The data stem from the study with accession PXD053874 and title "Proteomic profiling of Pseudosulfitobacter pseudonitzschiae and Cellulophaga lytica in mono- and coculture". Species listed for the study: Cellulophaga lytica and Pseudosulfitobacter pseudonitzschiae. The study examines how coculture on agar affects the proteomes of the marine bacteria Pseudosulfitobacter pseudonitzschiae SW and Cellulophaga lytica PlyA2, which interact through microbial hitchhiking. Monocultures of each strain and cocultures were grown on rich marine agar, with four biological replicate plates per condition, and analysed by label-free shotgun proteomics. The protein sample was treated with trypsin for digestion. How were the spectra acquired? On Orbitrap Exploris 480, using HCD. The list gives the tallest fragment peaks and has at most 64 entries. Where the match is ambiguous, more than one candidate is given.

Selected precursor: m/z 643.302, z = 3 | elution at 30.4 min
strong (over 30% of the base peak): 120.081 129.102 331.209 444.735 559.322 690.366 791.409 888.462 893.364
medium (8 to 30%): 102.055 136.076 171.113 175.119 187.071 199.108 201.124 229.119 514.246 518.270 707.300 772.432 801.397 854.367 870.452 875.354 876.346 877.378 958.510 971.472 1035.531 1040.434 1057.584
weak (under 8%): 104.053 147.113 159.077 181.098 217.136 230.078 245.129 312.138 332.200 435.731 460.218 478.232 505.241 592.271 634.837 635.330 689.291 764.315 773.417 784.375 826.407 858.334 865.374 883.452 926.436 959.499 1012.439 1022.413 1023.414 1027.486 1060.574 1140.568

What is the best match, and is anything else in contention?
* GEKYNDGEFPTMLDGVR (confidence 99%)

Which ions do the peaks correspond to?
888.462,y8
120.081,immonium F
444.735,y8^2+
791.409,y7
690.366,y6
893.364,b8
331.209,y3
559.322,y5
870.452,y8-18
707.300,b6
1040.434,b9
229.119,internal-LD
102.055,immonium E
199.108,internal-PT
171.113,internal-PT-28
518.270,y9^2+
187.071,b2
136.076,immonium Y
876.346,b8-17
175.119,y1
875.354,b8-18
201.124,internal-LD-28
1035.531,y9
764.315,b7
104.053,immonium M
1023.414,b9-17
435.731,y8-18^2+
689.291,b6-18
1022.413,b9-18
478.232,b4
159.077,a2
181.098,internal-PT-18
865.374,a8
217.136,internal-FP-28
1012.439,a9
460.218,b4-18
592.271,b5
245.129,internal-FP
230.078,internal-ND

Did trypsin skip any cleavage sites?
The peptide has 1, after K3.

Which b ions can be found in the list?
b2, b4, b5, b6, b7, b8 and b9.